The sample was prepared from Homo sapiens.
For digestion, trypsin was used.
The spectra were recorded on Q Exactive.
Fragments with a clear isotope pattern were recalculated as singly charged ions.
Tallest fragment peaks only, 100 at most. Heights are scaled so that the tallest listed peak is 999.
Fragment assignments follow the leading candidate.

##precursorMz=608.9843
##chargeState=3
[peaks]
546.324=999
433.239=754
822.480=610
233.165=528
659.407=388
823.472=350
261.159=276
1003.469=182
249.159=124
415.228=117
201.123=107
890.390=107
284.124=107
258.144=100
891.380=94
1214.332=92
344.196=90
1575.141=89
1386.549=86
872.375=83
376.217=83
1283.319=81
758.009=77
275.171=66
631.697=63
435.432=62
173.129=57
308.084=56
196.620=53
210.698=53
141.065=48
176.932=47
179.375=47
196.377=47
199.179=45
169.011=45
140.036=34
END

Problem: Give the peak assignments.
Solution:
y2 275.171
y3 376.217
y4 433.239
y5 546.324
y6 659.407
b2 261.159
b9 890.390
b10 1003.469
y2-17 258.144
y4-18 415.228
b9-18 872.375
a2 233.165
int LS-28 173.129
int LS 201.123
int DPA 284.124

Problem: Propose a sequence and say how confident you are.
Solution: FLSDPADGSLYILGTQK
Reliability: high, 99%

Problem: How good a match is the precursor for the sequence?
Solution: Error +0.3 ppm vs. calculated m/z 608.9841.